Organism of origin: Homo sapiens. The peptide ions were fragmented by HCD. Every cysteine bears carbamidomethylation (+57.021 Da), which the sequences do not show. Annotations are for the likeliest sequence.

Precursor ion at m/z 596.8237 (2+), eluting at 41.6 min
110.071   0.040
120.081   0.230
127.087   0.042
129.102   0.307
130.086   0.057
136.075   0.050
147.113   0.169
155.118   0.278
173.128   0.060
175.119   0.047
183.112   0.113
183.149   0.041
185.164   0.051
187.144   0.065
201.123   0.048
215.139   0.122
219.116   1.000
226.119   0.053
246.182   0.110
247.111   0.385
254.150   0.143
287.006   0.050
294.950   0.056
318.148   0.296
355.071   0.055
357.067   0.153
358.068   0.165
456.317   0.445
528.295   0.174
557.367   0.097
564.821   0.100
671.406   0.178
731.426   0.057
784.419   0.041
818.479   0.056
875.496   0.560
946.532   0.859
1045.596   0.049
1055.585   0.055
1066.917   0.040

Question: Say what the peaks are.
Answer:
* 147.113 = y1
* 246.182 = y2
* 456.317 = y4
* 557.367 = y5
* 671.406 = y6
* 818.479 = y7
* 875.496 = y8
* 946.532 = y9
* 1045.596 = y10
* 247.111 = b2
* 318.148 = b3
* 129.102 = y1-H2O
* 130.086 = y1-NH3
* 183.112 = b2-CH4SO
* 254.150 = b3-CH4SO
* 219.116 = a2
* 564.821 = p-CH4SO(2+)
* 120.081 = immonium F

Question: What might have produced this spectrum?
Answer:
1. M[+15.9949]VAGFNTPLVK, 99%